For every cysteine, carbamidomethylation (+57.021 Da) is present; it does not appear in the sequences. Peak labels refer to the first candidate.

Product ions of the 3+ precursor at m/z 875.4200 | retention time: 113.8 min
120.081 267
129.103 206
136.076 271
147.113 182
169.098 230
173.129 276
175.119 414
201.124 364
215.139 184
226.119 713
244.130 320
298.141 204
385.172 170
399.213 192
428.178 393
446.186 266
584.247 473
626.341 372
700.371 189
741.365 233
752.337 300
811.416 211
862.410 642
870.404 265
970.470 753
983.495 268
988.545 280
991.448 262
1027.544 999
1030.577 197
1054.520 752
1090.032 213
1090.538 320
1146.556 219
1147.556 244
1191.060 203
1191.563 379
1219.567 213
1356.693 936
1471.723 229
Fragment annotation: 175.119 is y1, 399.213 is y3, 626.341 is y5, 741.365 is y6, 870.404 is y7, 983.495 is y8, 1146.556 is y9, 1356.693 is y11, 1471.723 is y12, 970.470 is y16^2, 1054.520 is y18^2, 1090.032 is y19^2, 1147.556 is y20^2, 1191.060 is y21^2, 244.130 is b2, 446.186 is b4, 226.119 is b2-18, 428.178 is b4-18, 169.098 is int AP, 173.129 is int IS-28, 201.124 is int IS, 584.247 is int PAYHD, 136.076 is immonium Y, 1090.538 is y19^2 isotope, 1191.563 is y21^2 isotope
Candidates: {"[+43.0058]-SISDAPAPAYHDPLYLEDQVSHR": "99%"}
Modifications: carbamylation on the N-terminus
Calculated mass: 2623.2303 Da
Precursor mass error: +3.0 ppm
Share of listed intensity explained: 67%
Backbone bonds with an ion: 14 of 22
From protein: Receptor expression-enhancing protein 4 (REEP4, Q9H6H4)
Species: Homo sapiens
Precursor neutral mass: 2623.238 Da
Stretches of unproven order: S1-I2, P6-A7, P8-H11, P13-L14, Q19-V20, S21-H22

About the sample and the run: Organism: Homo sapiens. Digestion was done with trypsin. Fragmentation by HCD.